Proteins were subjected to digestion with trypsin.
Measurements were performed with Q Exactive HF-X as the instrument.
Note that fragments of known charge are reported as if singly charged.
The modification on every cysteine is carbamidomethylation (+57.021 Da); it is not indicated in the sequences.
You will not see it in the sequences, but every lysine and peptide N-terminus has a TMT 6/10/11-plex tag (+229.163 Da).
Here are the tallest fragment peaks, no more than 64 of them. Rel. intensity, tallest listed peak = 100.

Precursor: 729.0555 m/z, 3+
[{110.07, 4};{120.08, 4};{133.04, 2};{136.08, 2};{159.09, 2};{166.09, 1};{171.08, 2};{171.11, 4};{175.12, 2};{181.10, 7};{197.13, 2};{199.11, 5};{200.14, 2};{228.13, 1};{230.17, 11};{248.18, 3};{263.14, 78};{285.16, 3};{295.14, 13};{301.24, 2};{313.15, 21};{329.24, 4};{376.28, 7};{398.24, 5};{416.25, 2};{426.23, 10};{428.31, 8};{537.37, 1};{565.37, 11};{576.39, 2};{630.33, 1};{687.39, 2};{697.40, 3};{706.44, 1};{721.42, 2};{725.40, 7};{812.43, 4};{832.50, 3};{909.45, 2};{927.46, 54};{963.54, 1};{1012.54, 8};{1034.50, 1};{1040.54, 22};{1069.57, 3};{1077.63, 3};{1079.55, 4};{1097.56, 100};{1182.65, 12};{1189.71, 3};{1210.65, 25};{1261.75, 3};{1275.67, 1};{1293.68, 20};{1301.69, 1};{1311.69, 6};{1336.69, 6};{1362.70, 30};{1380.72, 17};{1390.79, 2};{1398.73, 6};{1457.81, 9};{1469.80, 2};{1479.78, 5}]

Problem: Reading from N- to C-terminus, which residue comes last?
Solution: Phenylalanine, F.

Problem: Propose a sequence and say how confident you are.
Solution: {"VVHCSDLGLTSVPTNIPF": "firm, 99%"}

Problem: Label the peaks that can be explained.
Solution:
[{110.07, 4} immonium H;{120.08, 4} immonium F;{133.04, 2} immonium C(cam);{136.08, 2} n/a;{159.09, 2} n/a;{166.09, 1} y1;{171.08, 2} n/a;{171.11, 4} internal-LG;{175.12, 2} n/a;{181.10, 7} internal-PT-H2O;{197.13, 2} internal-VP;{199.11, 5} internal-PT;{200.14, 2} internal-NI-CO;{228.13, 1} internal-NI;{230.17, 11} whole tag;{248.18, 3} n/a;{263.14, 78} y2;{285.16, 3} n/a;{295.14, 13} internal-PTN-H2O;{301.24, 2} a1;{313.15, 21} internal-PTN;{329.24, 4} b1;{376.28, 7} n/a;{398.24, 5} n/a;{416.25, 2} n/a;{426.23, 10} internal-PTNI;{428.31, 8} b2;{537.37, 1} a3;{565.37, 11} b3;{576.39, 2} n/a;{630.33, 1} n/a;{687.39, 2} n/a;{697.40, 3} a4;{706.44, 1} n/a;{721.42, 2} n/a;{725.40, 7} b4;{812.43, 4} b5;{832.50, 3} n/a;{909.45, 2} b6-H2O;{927.46, 54} b6;{963.54, 1} n/a;{1012.54, 8} a7;{1034.50, 1} n/a;{1040.54, 22} b7;{1069.57, 3} a8;{1077.63, 3} n/a;{1079.55, 4} b8-H2O;{1097.56, 100} b8;{1182.65, 12} a9;{1189.71, 3} n/a;{1210.65, 25} b9;{1261.75, 3} n/a;{1275.67, 1} n/a;{1293.68, 20} b10-H2O;{1301.69, 1} n/a;{1311.69, 6} b10;{1336.69, 6} n/a;{1362.70, 30} n/a;{1380.72, 17} b11-H2O;{1390.79, 2} n/a;{1398.73, 6} b11;{1457.81, 9} n/a;{1469.80, 2} n/a;{1479.78, 5} b12-H2O]

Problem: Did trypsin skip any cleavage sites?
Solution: Zero missed sites.

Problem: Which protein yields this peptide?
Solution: Asporin (ASPN, Q9BXN1), residues 85 to 102.

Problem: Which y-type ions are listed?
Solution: y1 and y2.